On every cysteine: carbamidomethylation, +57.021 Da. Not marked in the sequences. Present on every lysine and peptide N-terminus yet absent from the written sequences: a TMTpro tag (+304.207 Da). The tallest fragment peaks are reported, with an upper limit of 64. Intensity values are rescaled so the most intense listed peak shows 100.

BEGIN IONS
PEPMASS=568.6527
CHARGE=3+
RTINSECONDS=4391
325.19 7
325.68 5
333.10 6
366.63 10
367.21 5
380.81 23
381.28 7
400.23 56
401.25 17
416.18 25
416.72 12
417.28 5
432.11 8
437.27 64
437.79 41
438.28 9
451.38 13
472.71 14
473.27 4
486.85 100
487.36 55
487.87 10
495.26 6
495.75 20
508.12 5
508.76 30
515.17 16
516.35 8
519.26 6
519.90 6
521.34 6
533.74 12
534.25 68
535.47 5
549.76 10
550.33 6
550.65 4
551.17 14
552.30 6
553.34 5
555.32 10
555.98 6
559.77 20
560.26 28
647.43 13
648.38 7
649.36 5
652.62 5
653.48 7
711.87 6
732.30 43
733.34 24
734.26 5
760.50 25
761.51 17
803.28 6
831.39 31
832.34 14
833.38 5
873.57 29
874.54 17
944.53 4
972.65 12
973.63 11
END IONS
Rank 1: AGTLLIVCGDPQR
How sure: near certain, 99%
Also possible: n/a
Modifications: only the fixed ones | Formula: C67[13C]7H127N19[15N]2O22S | Mass error: +0.1 ppm | Protein match: Uncharacterized protein (KY5_5945, A0A291QHP0) | Location: 150-162 | Organism: Streptomyces formicae | Stretches of unproven order: A1-T3, C8-G9, P11-R13
Peaks accounted for:
ion	m/z
y3	400.23
y4	515.17
y6	732.30
y6(2+)	366.63
y7	831.39
y7(2+)	416.18
y8	944.53
y8(2+)	472.71
b3	534.25
b4	647.43
b5	760.50
b6	873.57
b6(2+)	437.27
b7	972.65
b7(2+)	486.85
y3 iso1	401.25
b4 iso1	648.38
y6 iso1	733.34
y7 iso1	832.34
b6 iso1	874.54

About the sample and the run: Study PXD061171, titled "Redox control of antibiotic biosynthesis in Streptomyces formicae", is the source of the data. This one is from Streptomyces formicae. Recorded for this sample: material: whole-cell biomass; medium: SFM agar; time: 5 days growth. The proteins were cleaved with trypsin. Setup: Orbitrap Eclipse, CID. MS2 resolution: low (0.5 m/z tolerance).